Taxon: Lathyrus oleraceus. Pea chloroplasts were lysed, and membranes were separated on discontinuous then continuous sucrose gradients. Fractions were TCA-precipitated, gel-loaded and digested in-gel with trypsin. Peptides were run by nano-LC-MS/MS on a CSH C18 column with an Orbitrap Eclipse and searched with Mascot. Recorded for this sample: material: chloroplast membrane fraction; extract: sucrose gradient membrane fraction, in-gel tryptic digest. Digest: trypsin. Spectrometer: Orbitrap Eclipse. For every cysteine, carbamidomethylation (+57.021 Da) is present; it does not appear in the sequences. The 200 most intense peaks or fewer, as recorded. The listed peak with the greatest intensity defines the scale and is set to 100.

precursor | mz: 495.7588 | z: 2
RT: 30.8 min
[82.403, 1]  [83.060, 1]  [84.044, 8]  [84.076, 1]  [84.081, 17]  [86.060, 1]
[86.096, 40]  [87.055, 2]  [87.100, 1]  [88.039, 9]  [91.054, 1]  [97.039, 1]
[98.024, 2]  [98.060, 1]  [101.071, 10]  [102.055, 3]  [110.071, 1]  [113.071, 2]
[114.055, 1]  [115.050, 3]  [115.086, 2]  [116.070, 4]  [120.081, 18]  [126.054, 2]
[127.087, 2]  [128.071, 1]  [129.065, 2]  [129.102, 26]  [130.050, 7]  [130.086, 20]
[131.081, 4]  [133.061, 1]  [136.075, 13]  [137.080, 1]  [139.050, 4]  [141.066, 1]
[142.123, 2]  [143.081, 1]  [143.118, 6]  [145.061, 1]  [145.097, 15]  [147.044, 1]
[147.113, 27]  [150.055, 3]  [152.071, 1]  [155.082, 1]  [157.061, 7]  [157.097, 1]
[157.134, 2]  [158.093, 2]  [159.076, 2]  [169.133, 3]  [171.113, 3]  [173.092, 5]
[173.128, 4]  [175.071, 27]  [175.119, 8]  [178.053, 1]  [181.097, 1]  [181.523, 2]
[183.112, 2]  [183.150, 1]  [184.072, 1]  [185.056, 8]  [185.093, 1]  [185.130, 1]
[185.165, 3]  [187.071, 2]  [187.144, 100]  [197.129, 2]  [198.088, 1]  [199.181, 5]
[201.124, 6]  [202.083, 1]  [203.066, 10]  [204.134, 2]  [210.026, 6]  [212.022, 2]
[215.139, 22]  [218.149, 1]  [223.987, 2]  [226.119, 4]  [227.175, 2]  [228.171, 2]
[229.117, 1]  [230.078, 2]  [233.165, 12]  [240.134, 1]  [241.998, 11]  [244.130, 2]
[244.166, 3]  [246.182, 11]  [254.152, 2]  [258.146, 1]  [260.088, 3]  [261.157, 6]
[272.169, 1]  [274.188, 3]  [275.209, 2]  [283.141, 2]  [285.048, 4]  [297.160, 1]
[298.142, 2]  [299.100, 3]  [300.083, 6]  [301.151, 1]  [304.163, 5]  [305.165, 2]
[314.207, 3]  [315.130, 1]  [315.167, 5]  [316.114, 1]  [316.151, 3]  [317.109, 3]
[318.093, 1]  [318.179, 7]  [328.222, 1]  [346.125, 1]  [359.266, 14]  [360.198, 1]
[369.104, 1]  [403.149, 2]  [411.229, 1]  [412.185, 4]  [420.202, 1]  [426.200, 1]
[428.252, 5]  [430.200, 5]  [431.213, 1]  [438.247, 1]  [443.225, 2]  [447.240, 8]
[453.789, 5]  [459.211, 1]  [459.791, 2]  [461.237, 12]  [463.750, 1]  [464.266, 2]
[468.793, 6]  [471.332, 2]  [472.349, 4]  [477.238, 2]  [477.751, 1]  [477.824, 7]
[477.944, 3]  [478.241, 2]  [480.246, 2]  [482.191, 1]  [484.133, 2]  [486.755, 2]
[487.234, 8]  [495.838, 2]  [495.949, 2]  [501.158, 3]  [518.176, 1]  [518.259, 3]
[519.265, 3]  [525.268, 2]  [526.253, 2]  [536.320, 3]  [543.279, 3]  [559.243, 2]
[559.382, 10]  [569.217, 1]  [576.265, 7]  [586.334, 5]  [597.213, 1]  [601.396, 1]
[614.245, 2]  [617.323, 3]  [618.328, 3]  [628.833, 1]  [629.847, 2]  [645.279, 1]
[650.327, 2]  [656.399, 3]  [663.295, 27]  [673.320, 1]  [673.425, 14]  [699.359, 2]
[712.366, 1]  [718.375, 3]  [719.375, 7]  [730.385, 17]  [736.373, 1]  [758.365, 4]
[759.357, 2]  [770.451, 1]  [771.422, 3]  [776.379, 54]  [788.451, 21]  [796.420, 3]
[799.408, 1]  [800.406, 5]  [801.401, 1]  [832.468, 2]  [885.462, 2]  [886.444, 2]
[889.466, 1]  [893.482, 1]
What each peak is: 147.113 is y1, 246.182 is y2, 359.266 is y3, 472.349 is y4, 559.382 is y5, 673.425 is y6, 788.451 is y7, 438.247 is y8++, 203.066 is b2, 318.093 is b3, 129.102 is y1-H2O, 130.086 is y1-NH3, 228.171 is y2-H2O, 656.399 is y6-NH3, 771.422 is y7-NH3, 185.056 is b2-H2O, 300.083 is b3-H2O, 501.158 is b5-H2O, 614.245 is b6-H2O, 88.039 is a1, 175.071 is a2, 486.755 is parent-H2O++, 299.100 is int(SDN-H2O), 314.207 is int(SIL), 315.167 is int(NSI), 317.109 is int(SDN), 428.252 is int(NSIL), 84.081 is imm(K-NH3), 86.096 is imm(L/I), 87.055 is imm(N), 87.100 is imm(L/I) M+1
Putative IDs:
1) DSDNSILVK (very strong)
Modified residues: none
Calculated mass: 989.5029 Da
Matched intensity: 30%
Bonds covered: 8 of 8
Organism: Pisum sativum
Precursor neutral mass: 989.503 Da